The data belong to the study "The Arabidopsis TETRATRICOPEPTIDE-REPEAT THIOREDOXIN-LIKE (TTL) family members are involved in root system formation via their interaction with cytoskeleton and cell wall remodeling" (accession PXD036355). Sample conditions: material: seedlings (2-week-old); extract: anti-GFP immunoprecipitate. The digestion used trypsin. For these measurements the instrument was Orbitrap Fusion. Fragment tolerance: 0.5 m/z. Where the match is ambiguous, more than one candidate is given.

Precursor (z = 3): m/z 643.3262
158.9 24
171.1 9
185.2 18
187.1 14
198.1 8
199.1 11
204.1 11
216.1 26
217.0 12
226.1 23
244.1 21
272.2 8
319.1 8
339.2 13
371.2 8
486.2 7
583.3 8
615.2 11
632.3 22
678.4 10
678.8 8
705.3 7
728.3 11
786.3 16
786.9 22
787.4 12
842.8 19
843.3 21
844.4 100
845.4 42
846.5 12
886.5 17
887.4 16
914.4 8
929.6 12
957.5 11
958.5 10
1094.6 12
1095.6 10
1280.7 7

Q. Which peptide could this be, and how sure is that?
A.
1. (+57.02)-VSLYQDAHIPDNFVPR (fairly high, 85%)

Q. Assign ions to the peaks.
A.
m/z 216.1: a2
m/z 226.1: b2-H2O
m/z 244.1: b2
m/z 272.2: y2
m/z 339.2: b3-H2O
m/z 371.2: y3
m/z 486.2: b8++
m/z 583.3: y10++
m/z 632.3: y5
m/z 786.3: y13++
m/z 843.3: y14++
m/z 844.4: y7
m/z 845.4: y7 13C
m/z 886.5: y15++
m/z 957.5: y8
m/z 1094.6: y9
m/z 1280.7: y11

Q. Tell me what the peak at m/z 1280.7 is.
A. m/z 1280.7: y11, the last 11 residues (DAHIPDNFVPR), charge 1+.

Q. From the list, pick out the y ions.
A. y2, y3, y5, y7, y8, y9, y10, y11, y13, y14 and y15.